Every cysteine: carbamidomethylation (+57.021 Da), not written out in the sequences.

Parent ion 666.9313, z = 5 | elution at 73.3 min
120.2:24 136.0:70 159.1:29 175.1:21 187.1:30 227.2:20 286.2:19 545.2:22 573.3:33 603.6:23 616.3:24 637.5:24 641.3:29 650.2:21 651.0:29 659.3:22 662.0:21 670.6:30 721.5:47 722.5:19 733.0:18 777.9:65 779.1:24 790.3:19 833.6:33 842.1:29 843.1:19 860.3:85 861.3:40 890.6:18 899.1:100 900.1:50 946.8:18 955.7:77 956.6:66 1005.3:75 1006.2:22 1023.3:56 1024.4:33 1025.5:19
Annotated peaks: nothing assigned
Sequence: not identified

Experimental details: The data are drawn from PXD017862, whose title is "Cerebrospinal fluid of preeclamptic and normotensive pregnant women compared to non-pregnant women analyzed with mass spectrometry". Species of origin: Homo sapiens. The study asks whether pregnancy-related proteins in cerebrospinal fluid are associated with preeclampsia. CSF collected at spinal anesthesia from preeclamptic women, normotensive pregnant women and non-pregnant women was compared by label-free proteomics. Peptides were generated by digestion with trypsin. For these measurements the instrument was Orbitrap Fusion Lumos and fragmentation was done by HCD. Expect fragment mass errors of up to 0.5 m/z.